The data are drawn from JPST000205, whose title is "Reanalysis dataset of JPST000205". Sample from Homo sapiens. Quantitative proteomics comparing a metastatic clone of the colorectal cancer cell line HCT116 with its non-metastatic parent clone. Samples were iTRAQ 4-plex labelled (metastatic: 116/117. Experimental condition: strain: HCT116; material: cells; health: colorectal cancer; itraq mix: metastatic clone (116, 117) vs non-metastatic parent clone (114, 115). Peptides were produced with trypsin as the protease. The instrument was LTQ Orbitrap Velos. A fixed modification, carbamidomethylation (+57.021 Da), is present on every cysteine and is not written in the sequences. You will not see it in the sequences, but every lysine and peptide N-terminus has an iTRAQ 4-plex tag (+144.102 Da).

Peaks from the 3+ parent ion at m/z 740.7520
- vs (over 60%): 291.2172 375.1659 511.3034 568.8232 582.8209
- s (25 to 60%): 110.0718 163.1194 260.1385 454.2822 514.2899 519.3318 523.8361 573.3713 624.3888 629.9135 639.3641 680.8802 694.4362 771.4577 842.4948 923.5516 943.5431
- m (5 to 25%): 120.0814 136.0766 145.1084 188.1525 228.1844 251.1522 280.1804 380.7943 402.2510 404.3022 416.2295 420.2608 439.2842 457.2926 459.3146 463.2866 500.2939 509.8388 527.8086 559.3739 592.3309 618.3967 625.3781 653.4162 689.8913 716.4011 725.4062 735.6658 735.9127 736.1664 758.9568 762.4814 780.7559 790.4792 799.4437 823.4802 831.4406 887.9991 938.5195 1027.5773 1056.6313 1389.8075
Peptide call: DDPSKPVHLTAFLGYK
Assignment confidence: almost certain
PTMs: only the fixed ones
Calculated monoisotopic mass: 2219.2316 Da
Precursor mass error: +1.2 ppm
Matched intensity: 57%
Bonds covered: 12 of 15
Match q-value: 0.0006
Protein: Large ribosomal subunit protein uL3 (RPL3, P39023)
Protein positions: 35-50
Taxon: Homo sapiens
Observed mass: 2219.234 Da
Order taken from the database: P3-K5, P6-V7
Fragment matches: 110.0718 -> immonium H | 120.0814 -> immonium F | 136.0766 -> immonium Y | 251.1522 -> internal HL | 260.1385 -> b1 | 291.2172 -> y1 | 375.1659 -> b2 | 416.2295 -> b5^2 | 439.2842 -> internal PSK-18 | 454.2822 -> y2 | 457.2926 -> internal PSK | 511.3034 -> y3 | 514.2899 -> b7^2 | 582.8209 -> b8^2 | 624.3888 -> y4 | 639.3641 -> b9^2 | 653.4162 -> internal PSKPV | 680.8802 -> b10-18^2 | 689.8913 -> b10^2 | 716.4011 -> b11-18^2 | 725.4062 -> b11^2 | 771.4577 -> y5 | 790.4792 -> internal PSKPVH | 842.4948 -> y6 | 923.5516 -> y14^2 | 943.5431 -> y7 | 1027.5773 -> b7 | 1056.6313 -> y8 | 1389.8075 -> y11